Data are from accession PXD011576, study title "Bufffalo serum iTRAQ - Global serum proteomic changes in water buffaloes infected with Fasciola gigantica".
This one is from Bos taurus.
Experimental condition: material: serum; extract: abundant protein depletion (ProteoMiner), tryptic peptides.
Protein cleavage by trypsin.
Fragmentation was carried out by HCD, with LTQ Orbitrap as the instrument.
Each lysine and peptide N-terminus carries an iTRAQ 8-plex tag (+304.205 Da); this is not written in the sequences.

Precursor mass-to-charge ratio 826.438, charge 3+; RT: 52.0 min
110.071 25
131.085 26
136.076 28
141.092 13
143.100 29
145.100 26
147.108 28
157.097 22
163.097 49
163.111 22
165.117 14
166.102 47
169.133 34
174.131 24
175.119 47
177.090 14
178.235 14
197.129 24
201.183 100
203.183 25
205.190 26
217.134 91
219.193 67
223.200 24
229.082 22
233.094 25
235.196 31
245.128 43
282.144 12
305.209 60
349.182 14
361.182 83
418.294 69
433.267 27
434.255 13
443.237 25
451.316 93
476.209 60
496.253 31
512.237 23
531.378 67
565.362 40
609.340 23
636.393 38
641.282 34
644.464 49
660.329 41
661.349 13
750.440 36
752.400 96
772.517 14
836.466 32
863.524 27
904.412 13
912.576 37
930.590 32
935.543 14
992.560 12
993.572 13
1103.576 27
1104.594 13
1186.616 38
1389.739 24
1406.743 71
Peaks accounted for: 175.119 (y(1) +R) | 361.182 (y(3) +GE) | 476.209 (y(4) +D) | 660.329 (y(6) +AI) | 418.294 (b(1) +I) | 531.378 (b(2) +L) | 644.464 (b(3) +L) | 772.517 (b(4) +Q) | 930.590 (b(6) +GT) | 912.576 (b(6)-H2O) | 305.209 (whole tag)
Putative peptide: ILLQGTPVAQM[Oxidation]TEDAIDGER, probability 90%
Mods: oxidation on M11
Chemical formula: C98[13C]7H177N28[15N]O37S
Explained intensity: 25%
Cleavages seen: 9 of 19
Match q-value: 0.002
Protein match: Complement C3 (C3, Q2UVX4)
Protein's organism: Bos taurus
Residues the ladder does not order: G5-T6, P7-D14, A15-I16, G18-E19